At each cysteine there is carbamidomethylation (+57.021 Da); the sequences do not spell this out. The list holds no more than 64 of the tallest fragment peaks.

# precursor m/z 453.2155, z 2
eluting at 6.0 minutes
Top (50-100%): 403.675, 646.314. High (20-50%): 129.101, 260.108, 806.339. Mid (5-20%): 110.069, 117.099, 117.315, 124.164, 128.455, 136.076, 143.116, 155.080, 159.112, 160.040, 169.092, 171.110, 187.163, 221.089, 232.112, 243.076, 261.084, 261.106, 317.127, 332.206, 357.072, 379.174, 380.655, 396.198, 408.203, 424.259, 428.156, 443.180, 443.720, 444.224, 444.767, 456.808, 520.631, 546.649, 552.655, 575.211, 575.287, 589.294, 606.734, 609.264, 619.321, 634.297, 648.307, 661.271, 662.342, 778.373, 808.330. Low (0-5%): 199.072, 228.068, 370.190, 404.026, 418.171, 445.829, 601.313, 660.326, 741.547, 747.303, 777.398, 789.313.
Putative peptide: VCGEEGVR (0.90)
PTMs: only the fixed ones
Chemical formula: C35H60N12O14S
Monoisotopic mass: 904.4073 Da
Precursor mass error: +10.1 ppm
Intensity explained: 34%
Bonds covered: 4 of 7
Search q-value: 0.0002
Protein: Epidermal growth factor receptor kinase substrate 8-like protein 2 (EPS8L2, Q9H6S3)
Organism: Homo sapiens
Precursor neutral mass: 904.416 Da
Residues whose order the peaks leave open: G6-R8
Assignments: y5 at 589.294, y6 at 646.314, y7 at 806.339, y7(2+) at 403.675, b2 at 260.108, b3 at 317.127, b5 at 575.211, y7-NH3 at 789.313, b4-H2O at 428.156, a2 at 232.112

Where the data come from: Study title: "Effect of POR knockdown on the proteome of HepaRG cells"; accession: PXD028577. The sample was obtained from Homo sapiens. Recorded for this sample: strain: HepaRG; material: differentiated HepaRG cells; genotype: vector control. Digestion was done with trypsin. Instrument for these spectra: 6550 iFunnel Q-TOF LC/MS.